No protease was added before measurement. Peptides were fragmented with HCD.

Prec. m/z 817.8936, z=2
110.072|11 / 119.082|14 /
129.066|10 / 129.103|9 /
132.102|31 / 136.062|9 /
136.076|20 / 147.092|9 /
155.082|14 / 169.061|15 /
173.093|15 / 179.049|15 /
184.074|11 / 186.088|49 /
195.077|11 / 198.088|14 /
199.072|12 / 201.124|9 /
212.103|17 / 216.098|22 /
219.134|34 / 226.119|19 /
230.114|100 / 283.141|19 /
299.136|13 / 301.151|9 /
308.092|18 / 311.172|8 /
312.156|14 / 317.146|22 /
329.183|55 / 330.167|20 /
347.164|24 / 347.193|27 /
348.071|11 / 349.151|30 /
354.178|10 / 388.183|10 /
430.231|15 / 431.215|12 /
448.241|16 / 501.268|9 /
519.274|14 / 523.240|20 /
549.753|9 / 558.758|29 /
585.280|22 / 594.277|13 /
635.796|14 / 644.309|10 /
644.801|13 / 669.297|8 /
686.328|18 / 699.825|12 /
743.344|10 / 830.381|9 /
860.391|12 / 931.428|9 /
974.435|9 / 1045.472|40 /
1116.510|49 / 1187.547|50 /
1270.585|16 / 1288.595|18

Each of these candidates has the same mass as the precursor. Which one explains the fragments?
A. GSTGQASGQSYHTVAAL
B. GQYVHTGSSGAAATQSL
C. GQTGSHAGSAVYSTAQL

B. Count of matched b and y ions: 1 for A, 20 for B and 5 for C.

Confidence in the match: confident, 99%
Interpreted peaks: 110.072: imm. H, 129.066: int. GA, 132.102: y(1), 136.076: imm. Y, 155.082: int. AT-H2O, 169.061: b(2)-NH3, 173.093: int. AT, 186.088: b(2), 198.088: int. QS-H2O, 201.124: y(2)-H2O, 212.103: int. TQ-H2O, 216.098: int. QS, 219.134: y(2), 230.114: int. TQ, 283.141: int. ATQ-H2O, 299.136: int. TQS-H2O, 301.151: int. ATQ, 317.146: int. TQS, 329.183: y(3)-H2O, 330.167: y(3)-NH3, 347.193: y(3), 349.151: b(3), 388.183: int. ATQS, 430.231: y(4)-H2O, 431.215: y(4)-NH3, 448.241: y(4), 501.268: y(5)-H2O, 519.274: y(5), 523.240: b(11)++, 549.753: b(12)-H2O++, 558.758: b(12)++, 585.280: b(5), 594.277: b(13)++, 635.796: b(14)-H2O++, 644.801: b(14)++, 669.297: b(6)-NH3, 686.328: b(6), 699.825: b(15)-H2O++, 743.344: b(7), 830.381: b(8), 974.435: b(10), 1045.472: b(11), 1116.510: b(12), 1187.547: b(13), 1270.585: b(14)-H2O, 1288.595: b(14)